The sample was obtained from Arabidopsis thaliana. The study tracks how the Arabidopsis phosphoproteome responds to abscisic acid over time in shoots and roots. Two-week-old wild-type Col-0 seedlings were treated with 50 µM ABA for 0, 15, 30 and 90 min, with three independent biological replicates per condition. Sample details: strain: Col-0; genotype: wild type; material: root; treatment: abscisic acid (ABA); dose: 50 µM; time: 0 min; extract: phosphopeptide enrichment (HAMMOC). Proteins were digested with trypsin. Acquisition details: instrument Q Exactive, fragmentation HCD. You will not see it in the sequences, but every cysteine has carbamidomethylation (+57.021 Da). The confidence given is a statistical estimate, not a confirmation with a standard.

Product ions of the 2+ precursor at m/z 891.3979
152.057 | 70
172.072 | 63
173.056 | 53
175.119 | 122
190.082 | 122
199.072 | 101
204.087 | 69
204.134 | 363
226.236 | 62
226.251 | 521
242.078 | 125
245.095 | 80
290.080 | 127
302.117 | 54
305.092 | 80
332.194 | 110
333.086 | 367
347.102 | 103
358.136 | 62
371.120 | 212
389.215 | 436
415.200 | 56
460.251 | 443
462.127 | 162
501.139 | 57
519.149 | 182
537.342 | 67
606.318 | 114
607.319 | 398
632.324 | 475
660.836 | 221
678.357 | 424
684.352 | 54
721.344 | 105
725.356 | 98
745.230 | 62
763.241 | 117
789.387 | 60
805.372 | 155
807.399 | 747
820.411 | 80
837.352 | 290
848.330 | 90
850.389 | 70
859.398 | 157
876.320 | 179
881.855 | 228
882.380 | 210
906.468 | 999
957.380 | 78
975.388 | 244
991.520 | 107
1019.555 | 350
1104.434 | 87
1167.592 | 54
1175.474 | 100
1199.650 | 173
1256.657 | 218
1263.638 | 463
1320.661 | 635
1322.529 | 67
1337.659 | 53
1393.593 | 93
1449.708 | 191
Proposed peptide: DGCEGPM(+15.99)IVEAFAGQGK
Confidence in the match: 99%
Lower-ranked matches: none in contention
Chemical formula: C74H116N20O27S2
Calculated monoisotopic mass: 1780.7760 Da
Precursor mass error: +2.9 ppm
Bond coverage: 13 of 16
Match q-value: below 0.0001
Order taken from the database: D1-G2, P6-M7, G16-K17
Explained peaks: {"173.056": "b2", "204.134": "y2", "245.095": "int. PM(+15.99)", "290.080": "int. CE", "302.117": "int. GPM(+15.99)", "305.092": "a3", "332.194": "y3", "333.086": "b3", "347.102": "int. GCE", "389.215": "y4", "415.200": "int. GPM(+15.99)I", "460.251": "y5", "462.127": "b4", "501.139": "b5-H2O", "519.149": "b5", "607.319": "y6", "632.324": "y12^2+", "660.836": "y13^2+", "678.357": "y7", "725.356": "y14^2+", "745.230": "b7-H2O", "763.241": "b7", "789.387": "y8-H2O", "805.372": "y15^2+", "807.399": "y8", "848.330": "a8", "859.398": "precursor-CH4SO^2+", "876.320": "b8", "882.380": "precursor-H2O^2+", "906.468": "y9", "957.380": "b9-H2O", "975.388": "b9", "1019.555": "y10", "1104.434": "b10", "1175.474": "b11", "1256.657": "y13-CH4SO", "1263.638": "y12", "1320.661": "y13", "1322.529": "b12", "1449.708": "y14"}